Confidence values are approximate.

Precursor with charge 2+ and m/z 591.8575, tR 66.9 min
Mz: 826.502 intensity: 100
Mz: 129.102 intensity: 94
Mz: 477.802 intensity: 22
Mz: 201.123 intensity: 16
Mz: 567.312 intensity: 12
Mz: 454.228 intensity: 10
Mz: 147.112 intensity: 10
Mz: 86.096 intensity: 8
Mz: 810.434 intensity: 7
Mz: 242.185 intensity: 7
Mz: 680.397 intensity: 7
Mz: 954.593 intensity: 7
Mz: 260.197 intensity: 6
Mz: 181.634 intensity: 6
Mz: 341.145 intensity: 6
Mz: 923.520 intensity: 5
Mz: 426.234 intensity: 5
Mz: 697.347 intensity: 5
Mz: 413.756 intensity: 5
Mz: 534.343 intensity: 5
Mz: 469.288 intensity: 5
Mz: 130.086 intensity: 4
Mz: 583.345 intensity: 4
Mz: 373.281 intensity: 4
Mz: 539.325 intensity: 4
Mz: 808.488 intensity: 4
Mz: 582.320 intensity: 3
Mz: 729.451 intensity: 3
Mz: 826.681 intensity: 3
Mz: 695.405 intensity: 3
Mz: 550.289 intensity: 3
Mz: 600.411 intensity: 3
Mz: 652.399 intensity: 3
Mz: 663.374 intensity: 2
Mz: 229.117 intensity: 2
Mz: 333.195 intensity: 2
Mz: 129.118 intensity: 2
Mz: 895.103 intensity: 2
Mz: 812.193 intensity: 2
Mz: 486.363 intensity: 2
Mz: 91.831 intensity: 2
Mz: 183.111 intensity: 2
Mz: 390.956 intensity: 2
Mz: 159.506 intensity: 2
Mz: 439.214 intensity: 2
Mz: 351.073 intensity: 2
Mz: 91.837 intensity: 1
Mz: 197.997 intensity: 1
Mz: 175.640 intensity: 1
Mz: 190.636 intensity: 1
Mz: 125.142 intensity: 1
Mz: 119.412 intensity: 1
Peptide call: DLKPENILLK (0.80); or DLKPENILIK (0.15)
Neutral mass: 1181.700 Da
Peak labels, taking the likeliest candidate: 147.112 (y1 +K) | 260.197 (y2 +L) | 373.281 (y3 +L) | 486.363 (y4 +I) | 600.411 (y5 +N) | 729.451 (y6 +E) | 826.502 (y7 +P) | 413.756 (y7^2+) | 954.593 (y8 +K) | 477.802 (y8^2+) | 534.343 (y9^2+ +L) | 229.117 (b2 +DL) | 697.347 (b6) | 810.434 (b7 +I) | 923.520 (b8 +L) | 129.102 (y1-H2O) | 130.086 (y1-NH3) | 242.185 (y2-H2O) | 808.488 (y7-H2O) | 469.288 (y8-NH3^2+) | 201.123 (a2) | 583.345 (prec-NH3^2+) | 341.145 (internal-PEN) | 454.228 (internal-PENI) | 567.312 (internal-PENIL) | 680.397 (internal-PENILL) | 86.096 (imm(L/I))

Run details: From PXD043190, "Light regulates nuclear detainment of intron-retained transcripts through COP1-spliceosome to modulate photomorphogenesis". Species: Arabidopsis thaliana. Recorded for this sample: genotype: DCS3 overexpression (HA tag); treatment: immunoprecipitation bait DCS3 (HA tag). Protease used: trypsin. Instrument used: Orbitrap Fusion. Fragmentation used: HCD.